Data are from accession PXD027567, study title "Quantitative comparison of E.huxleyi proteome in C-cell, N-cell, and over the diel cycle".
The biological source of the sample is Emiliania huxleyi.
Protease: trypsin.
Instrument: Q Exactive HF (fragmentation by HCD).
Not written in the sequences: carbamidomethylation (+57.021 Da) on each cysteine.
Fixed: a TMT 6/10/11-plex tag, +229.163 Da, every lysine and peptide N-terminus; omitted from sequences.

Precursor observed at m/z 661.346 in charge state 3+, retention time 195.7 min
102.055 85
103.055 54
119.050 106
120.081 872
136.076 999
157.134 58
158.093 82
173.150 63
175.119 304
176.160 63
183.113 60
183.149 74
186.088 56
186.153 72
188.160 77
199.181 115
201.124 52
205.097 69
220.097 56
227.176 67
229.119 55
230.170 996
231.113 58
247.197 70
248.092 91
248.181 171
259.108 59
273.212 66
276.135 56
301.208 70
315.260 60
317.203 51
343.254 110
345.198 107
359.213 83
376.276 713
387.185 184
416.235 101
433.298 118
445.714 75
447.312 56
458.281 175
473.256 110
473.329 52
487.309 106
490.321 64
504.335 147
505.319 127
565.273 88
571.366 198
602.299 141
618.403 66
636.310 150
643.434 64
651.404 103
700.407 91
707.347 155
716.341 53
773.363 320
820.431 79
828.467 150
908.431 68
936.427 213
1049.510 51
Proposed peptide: DAGENGYLLLAANFER (0.99)
Chemical formula: C85[13C]4H137N22[15N]O28; Theoretical neutral mass: 1981.0108 Da; Matched intensity: 55%; Backbone bonds with an ion: 13 of 15; Observed mass: 1981.016 Da
Matched peaks:
mz,ion
102.06,immonium E
120.08,immonium F
136.08,immonium Y
158.09,y1-NH3
175.12,y1
186.09,internal AN
199.18,internal LL-CO
227.18,internal LL
230.17,tag ion
317.20,a1
345.20,b1
416.24,b2
473.26,b3
565.27,y4
602.30,b4
636.31,y5
707.35,y6
716.34,b5
773.36,b6
820.43,y7
908.43,a7
936.43,b7
1049.51,b8